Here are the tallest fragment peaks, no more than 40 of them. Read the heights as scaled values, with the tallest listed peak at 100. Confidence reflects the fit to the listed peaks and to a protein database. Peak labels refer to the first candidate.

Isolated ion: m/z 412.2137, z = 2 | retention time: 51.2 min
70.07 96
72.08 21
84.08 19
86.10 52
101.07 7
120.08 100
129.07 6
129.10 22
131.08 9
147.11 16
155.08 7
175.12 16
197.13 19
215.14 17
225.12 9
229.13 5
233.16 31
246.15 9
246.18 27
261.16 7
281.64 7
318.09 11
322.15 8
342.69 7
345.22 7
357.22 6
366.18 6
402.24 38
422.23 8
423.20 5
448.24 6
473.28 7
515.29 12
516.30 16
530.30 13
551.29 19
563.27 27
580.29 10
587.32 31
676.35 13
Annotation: immonium V 72.08, immonium K-NH3 84.08, immonium L/I 86.10, immonium F 120.08, y1-H2O 129.10, y1 147.11, a2 233.16, y2 246.18, b2 261.16, internal-DSD 318.09, y4 448.24, y5 563.27, y6 676.35
Rank 1: FLDSDVK
Estimated confidence: 99%
Molecular formula: C37H58N8O13
Precursor error: +0.6 ppm
Share of listed intensity explained: 47%
Bonds covered: 5 of 6
Precursor neutral mass: 822.413 Da
Residues the ladder does not order: S4-D5
Another precursor seems to contribute: KGPGPGGPGGAGVAR [z=3] - y1 175.12, y2 246.15, y3 345.22, y4 402.24, y5 473.28, y6 530.30, b7 551.29, y7 587.32

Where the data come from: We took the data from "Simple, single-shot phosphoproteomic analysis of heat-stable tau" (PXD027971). Species listed for the study: Macaca mulatta and Rattus norvegicus. Sample details: material: dorsolateral prefrontal cortex; time: 7 years of age; age group: young; extract: heat-stable fraction, total lysate (unenriched). The protease here was trypsin. The instrument used was Q Exactive.